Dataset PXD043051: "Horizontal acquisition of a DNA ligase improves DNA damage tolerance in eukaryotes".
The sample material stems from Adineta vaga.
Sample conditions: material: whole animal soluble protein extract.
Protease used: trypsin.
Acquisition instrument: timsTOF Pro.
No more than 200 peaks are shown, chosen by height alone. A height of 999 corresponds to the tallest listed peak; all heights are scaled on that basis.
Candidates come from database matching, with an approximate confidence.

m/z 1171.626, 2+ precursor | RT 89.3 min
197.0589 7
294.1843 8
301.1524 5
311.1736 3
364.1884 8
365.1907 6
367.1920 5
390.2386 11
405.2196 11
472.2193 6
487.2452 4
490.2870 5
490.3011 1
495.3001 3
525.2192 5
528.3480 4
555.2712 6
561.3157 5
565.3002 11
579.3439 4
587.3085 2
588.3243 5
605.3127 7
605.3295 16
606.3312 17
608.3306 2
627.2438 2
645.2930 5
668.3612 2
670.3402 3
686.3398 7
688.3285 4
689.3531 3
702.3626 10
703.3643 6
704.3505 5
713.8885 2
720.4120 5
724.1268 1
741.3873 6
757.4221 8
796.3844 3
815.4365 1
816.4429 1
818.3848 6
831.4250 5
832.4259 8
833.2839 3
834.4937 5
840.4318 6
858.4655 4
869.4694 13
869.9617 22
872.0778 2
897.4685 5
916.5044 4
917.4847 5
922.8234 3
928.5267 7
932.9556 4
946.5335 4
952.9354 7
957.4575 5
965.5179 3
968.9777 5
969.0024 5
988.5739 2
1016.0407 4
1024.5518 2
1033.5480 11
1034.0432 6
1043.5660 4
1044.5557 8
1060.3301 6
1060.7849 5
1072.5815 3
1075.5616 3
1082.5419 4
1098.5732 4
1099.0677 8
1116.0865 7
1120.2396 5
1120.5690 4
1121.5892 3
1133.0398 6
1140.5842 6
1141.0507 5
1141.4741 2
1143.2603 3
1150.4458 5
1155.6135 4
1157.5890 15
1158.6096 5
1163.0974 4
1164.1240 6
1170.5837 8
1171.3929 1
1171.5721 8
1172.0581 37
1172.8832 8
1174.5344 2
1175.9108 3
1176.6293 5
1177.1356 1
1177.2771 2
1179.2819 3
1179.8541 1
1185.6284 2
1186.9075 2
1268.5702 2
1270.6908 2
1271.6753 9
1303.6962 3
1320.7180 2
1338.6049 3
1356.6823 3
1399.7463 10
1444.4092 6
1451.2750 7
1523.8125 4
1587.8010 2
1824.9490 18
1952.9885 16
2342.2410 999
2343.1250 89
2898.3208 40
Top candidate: LYLQSPELQLNDLLHEAAFK - 0.90
Modifications: none | Explained intensity: 66% | Backbone bonds with an ion: 14 of 19 | Measured neutral mass: 2341.237 Da
Matched peaks:
  294.1843 y2
  565.3002 y5
  702.3626 y6
  815.4365 y7
  928.5267 y8
  1043.5660 y9
  1157.5890 y10
  1270.6908 y11
  869.4694 y15^2
  1824.9490 y16
  1952.9885 y17
  1033.5480 y18^2
  390.2386 b3
  605.3295 b5
  831.4250 b7
  1072.5815 b9
  1098.5732 b19^2
  1140.5842 y10-NH3
  1024.5518 y18-H2O^2
  587.3085 b5-H2O
  1016.0407 b18-H2O^2
  1163.0974 precursor-NH3^2
  2342.2410 precursor
  703.3643 y6 isotope
  816.4429 y7 isotope
  1034.0432 y18^2 isotope
  1099.0677 b19^2 isotope